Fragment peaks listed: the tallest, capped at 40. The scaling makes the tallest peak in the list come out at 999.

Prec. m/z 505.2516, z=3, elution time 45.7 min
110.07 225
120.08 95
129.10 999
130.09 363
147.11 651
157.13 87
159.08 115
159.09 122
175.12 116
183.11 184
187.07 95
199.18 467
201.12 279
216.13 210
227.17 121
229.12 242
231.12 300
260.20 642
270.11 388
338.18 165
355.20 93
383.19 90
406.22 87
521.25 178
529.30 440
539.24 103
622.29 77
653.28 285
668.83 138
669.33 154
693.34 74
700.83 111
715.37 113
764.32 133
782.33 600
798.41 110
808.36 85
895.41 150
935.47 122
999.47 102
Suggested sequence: LDASKHM[Oxidation]WPGDIK
Reliability: 50%
Other possibilities: IDASKHM[Oxidation]WPGDIK (50%)
Mass alone cannot separate the I and L versions.
Identified fragments (first sequence):
- y1-18, 129.10
- y1, 147.11
- y2, 260.20
- y5, 529.30
- int PGD, 270.11
- y1-17, 130.09
- a2, 201.12
- b2, 229.12
- immonium H, 110.07
- y12-64(2+)+i, 669.33
- y12-64(2+), 668.83
- immonium W, 159.09
- y8-64, 935.47
- y6, 715.37
- y12(2+), 700.83
- y7-64, 798.41
- y8, 999.47
- int PGDI, 383.19

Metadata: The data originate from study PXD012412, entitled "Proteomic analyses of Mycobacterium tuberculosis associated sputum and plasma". Organisms in this study: Mycobacterium tuberculosis and Homo sapiens. The sample was digested using trypsin. Recorded with HCD fragmentation (instrument: Q Exactive).